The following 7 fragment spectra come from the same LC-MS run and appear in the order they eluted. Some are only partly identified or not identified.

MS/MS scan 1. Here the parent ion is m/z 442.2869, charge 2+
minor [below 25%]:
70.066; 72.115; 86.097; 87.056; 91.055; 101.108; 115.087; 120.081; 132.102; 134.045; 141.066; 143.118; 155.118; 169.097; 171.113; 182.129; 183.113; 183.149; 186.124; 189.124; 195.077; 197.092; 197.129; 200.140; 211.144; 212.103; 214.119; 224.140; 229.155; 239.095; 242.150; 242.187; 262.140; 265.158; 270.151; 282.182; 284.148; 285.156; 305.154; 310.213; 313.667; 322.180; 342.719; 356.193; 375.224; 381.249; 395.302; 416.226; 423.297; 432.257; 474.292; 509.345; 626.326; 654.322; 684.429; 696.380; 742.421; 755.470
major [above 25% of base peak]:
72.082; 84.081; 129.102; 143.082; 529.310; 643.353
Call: KAPLVLKD - good, 95%
Modifications: none
Precursor error: +6.1 ppm
Matched intensity: 37%
Bonds covered: 6 of 7
Source protein: Parkinson disease protein 7 (PARK7, Q99497)
Labelled peaks: 72.082 (imm(V)); 84.081 (imm(K-NH3)); 70.066 (imm(P)); 86.097 (imm(L/I)); 310.213 (int(PLV)); 197.129 (b4-NH3++); 342.719 (y6++); 262.140 (y2); 684.429 (y6); 423.297 (int(PLVL)); 200.140 (b2); 375.224 (y3); 183.113 (b2-NH3); 101.108 (a1); 474.292 (y4); 381.249 (int(APLV)); 182.129 (b2-H2O); 134.045 (y1); 755.470 (y7); 509.345 (b5); 282.182 (int(APL))

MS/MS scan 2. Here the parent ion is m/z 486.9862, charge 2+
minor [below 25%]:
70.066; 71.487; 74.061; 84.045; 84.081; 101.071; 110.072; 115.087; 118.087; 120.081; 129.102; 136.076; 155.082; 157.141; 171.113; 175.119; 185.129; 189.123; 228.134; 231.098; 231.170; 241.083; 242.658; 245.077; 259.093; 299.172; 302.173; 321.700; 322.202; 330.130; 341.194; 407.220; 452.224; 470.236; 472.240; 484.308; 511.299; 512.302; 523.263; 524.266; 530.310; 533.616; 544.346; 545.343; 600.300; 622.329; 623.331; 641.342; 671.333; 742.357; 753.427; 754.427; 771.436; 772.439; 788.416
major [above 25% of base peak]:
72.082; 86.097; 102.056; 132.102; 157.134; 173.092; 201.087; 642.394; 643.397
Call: not identified

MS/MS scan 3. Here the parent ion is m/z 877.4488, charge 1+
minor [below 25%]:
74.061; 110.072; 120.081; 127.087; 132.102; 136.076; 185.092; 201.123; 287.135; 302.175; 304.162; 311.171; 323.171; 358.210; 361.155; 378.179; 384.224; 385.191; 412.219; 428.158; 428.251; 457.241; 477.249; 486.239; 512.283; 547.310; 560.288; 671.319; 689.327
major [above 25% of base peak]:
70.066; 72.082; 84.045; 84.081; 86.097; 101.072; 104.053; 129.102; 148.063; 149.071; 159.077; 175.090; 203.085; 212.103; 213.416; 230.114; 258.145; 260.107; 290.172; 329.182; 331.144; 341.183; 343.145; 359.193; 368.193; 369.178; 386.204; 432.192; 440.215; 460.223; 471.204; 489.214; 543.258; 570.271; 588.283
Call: AMQTGVTGI - good, 95%
Modifications: none
Precursor error: +4.6 ppm
Matched intensity: 48%
Bonds covered: 7 of 8
Source protein: tRNA-dihydrouridine(47) synthase [NAD(P)(+)]-like (DUS3L, Q96G46)
Labelled peaks: 101.072 (imm(Q)); 258.145 (int(TGV)); 331.144 (b3); 290.172 (y3); 86.097 (imm(L/I)); 72.082 (imm(V)); 489.214 (b5); 203.085 (b2); 471.204 (b5-H2O); 343.145 (int(MQT-H2O)); 588.283 (b6); 84.045 (imm(Q-NH3)); 570.271 (b6-H2O); 359.193 (int(TGVT)); 175.090 (a2); 386.204 (int(QTGV)); 432.192 (b4); 104.053 (imm(M)); 547.310 (y6); 361.155 (int(MQT)); 132.102 (y1); 671.319 (b7-H2O); 74.061 (imm(T)); 689.327 (b7); 560.288 (a6); 428.251 (y5-H2O); 287.135 (int(QTG))

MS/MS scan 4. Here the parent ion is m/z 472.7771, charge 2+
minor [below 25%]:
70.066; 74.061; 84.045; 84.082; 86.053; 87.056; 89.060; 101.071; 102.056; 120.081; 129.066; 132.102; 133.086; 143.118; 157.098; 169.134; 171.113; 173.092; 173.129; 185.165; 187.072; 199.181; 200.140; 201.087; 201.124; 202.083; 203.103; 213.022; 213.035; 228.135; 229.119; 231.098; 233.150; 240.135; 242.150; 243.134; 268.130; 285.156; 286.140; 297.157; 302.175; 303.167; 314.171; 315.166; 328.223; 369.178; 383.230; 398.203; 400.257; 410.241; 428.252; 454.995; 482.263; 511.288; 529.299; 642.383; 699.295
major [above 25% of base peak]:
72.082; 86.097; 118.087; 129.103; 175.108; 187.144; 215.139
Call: TLLSNIQGV - fair, 75%; TIINSLQGV - speculative, 20%
Labelled peaks (best match): 86.097 (imm(L/I)); 187.144 (a2); 175.108 (y2); 72.082 (imm(V)); 118.087 (y1); 215.139 (b2); 101.071 (imm(Q)); 84.045 (imm(Q-NH3)); 74.061 (a1); 315.166 (int(LSN)); 511.288 (b5-H2O); 285.156 (y3-H2O); 202.083 (int(SN)); 328.223 (b3); 201.124 (int(LS)); 157.098 (y2-H2O); 303.167 (y3); 286.140 (y3-NH3); 87.056 (imm(N)); 428.252 (int(LLSN)); 529.299 (b5); 642.383 (b6); 242.150 (int(IQ)); 297.157 (int(LSN-H2O)); 200.140 (int(NI-CO)); 228.135 (int(NI)); 173.129 (int(LS-CO))

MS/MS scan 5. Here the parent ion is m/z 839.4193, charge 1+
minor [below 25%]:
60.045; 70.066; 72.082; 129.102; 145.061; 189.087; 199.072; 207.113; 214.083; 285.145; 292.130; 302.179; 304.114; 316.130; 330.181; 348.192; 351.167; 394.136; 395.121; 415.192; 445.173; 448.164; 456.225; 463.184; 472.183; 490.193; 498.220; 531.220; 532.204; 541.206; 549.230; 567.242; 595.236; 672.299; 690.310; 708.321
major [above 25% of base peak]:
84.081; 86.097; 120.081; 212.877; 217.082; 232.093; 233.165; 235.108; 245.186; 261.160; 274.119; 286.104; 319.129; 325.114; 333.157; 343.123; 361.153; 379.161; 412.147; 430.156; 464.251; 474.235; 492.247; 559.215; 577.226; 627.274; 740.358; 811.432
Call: SESGSFLL - good, 90%
Modifications: none
Precursor error: +5.7 ppm
Matched intensity: 37%
Bonds covered: 5 of 7
Source protein: Zinc finger protein 385B (ZNF385B, Q569K4)
Labelled peaks: 120.081 (imm(F)); 217.082 (b2); 86.097 (imm(L/I)); 430.156 (b5-H2O); 577.226 (b6-H2O); 274.119 (int(GSF-H2O)); 232.093 (int(SGS)); 343.123 (b4-H2O); 245.186 (y2); 379.161 (int(SGSF)); 189.087 (a2); 448.164 (b5); 292.130 (int(GSF)); 214.083 (int(SGS-H2O)); 348.192 (int(SFL)); 304.114 (b3); 595.236 (b6); 690.310 (b7-H2O); 567.242 (a6); 60.045 (a1); 708.321 (b7); 330.181 (int(SFL-H2O))

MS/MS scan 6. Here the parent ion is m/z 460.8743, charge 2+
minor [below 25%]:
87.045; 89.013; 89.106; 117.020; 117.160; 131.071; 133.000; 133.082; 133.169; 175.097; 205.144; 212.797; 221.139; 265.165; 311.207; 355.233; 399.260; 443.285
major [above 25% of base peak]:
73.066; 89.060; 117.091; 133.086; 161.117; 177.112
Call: none found

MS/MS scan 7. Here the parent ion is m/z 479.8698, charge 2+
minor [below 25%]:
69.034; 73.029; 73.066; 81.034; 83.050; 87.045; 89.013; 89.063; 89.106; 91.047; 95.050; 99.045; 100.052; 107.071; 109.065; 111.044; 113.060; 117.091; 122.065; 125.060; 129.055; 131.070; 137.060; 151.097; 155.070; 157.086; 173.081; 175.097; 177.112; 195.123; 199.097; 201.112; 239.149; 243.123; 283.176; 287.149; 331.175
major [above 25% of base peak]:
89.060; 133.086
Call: no reliable match

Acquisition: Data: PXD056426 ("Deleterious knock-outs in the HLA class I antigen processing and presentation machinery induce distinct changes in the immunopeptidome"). organism=Homo sapiens. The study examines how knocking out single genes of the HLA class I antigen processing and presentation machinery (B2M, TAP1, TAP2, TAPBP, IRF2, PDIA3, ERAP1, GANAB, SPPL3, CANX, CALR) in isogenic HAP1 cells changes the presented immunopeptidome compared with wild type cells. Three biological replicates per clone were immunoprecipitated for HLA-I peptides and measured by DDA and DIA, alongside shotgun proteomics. Sample conditions: strain: HAP1; material: cultured cells; extract: HLA class I immunopeptides (W6/32 immunoprecipitation). The samples were not digested with a protease. The measurements used Q Exactive HF as the mass spectrometer and HCD for fragmentation.